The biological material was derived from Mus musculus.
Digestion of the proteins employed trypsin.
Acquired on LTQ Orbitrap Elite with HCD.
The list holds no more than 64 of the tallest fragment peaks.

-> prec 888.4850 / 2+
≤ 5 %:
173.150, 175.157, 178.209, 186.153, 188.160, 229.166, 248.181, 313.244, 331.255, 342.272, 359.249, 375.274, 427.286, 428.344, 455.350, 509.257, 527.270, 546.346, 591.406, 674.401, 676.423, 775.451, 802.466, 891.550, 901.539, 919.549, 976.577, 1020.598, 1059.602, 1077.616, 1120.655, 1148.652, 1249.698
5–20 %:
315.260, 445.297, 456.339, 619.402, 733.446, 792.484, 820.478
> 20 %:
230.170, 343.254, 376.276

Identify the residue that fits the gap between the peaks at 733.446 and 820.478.
They sit 87.032 apart, and that matches serine (S) (residue mass 87.032).

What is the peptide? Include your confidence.
[+229.1629]-IIYGGSVTGATC[+47.9847]K[+229.1629]
Estimated confidence: probable, 90%
Next best: none

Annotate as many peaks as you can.
230.170 → tag ion
315.260 → a1
343.254 → b1
359.249 → y1-NH3
376.276 → y1
428.344 → a2
456.339 → b2
509.257 → y2-H2O
527.270 → y2
591.406 → a3
619.402 → b3
676.423 → b4
733.446 → b5
792.484 → a6
802.466 → b6-H2O
820.478 → b6
891.550 → a7
901.539 → b7-H2O
919.549 → b7
1020.598 → b8
1059.602 → b9-H2O
1077.616 → b9
1120.655 → a10
1148.652 → b10
1249.698 → b11